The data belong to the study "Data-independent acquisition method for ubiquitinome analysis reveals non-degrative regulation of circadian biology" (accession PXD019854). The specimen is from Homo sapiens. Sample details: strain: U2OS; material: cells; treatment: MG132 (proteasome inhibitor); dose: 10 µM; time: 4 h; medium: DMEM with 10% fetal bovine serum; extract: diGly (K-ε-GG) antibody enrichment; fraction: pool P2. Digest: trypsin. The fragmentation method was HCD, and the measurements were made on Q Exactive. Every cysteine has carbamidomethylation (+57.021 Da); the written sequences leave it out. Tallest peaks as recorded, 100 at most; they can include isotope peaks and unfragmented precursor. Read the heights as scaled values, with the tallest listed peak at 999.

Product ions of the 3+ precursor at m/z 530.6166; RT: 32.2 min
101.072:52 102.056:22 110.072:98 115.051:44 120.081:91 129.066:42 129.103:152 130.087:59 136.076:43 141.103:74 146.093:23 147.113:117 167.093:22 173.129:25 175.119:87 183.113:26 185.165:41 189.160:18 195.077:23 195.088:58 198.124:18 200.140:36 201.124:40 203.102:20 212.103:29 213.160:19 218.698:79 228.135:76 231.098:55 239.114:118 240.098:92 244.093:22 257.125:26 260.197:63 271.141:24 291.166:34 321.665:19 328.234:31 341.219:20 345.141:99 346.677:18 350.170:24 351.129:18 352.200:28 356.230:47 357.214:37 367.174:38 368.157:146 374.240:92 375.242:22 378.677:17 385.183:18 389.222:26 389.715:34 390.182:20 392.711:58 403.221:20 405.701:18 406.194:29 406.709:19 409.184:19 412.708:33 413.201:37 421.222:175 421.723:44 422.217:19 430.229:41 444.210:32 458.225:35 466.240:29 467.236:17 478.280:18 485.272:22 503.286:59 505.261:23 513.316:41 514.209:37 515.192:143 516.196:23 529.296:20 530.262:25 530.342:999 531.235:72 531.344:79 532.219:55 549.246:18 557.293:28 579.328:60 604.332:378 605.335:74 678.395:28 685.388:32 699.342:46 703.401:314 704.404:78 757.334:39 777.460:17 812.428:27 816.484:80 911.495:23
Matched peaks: 101.072 [a1]; 102.056 [imm E]; 129.103 [y1-H2O]; 130.087 [y1-NH3]; 147.113 [y1]; 173.129 [int(VT-CO)]; 183.113 [int(VT-H2O)]; 185.165 [int(LV-CO)]; 200.140 [int(NL-CO)]; 201.124 [int(VT)]; 203.102 [int(TE-CO)]; 213.160 [int(LV)]; 228.135 [int(NL)]; 231.098 [int(TE)]; 239.114 [b2-H2O]; 240.098 [b2-NH3]; 244.093 [int(EN)]; 257.125 [b2]; 260.197 [y2]; 345.141 [int(TEN)]; 352.200 [y6++]; 356.230 [y3-H2O]; 357.214 [y3-NH3]; 367.174 [b3-H2O]; 368.157 [b3-NH3]; 374.240 [y3]; 375.242 [y3 isotope]; 378.677 [b5-H2O++]; 385.183 [b3]; 390.182 [int(M[Oxidation]K[GG])]; 444.210 [int(VTEN)]; 458.225 [int(TENL)]; 485.272 [y4-H2O]; 503.286 [y4]; 514.209 [b4-H2O]; 515.192 [b4-NH3]; 516.196 [b4-NH3 isotope]; 532.219 [b4]; 604.332 [y5]; 605.335 [y5 isotope]; 685.388 [y6-H2O]; 703.401 [y6]; 704.404 [y6 isotope]; 757.334 [b5-NH3]; 816.484 [y7]
Sequence: QQQM[Oxidation]K[GG]LVTENLK (confidence 99%)
Modifications: oxidation on M4 and a diglycine remnant of ubiquitin on K5 | Formula: C66H116N20O23S | Theoretical neutral mass: 1588.8243 Da | Matched intensity: 50% | Backbone bonds with an ion: 10 of 11 | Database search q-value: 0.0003 | Taxon: Homo sapiens | Measured neutral mass: 1588.828 Da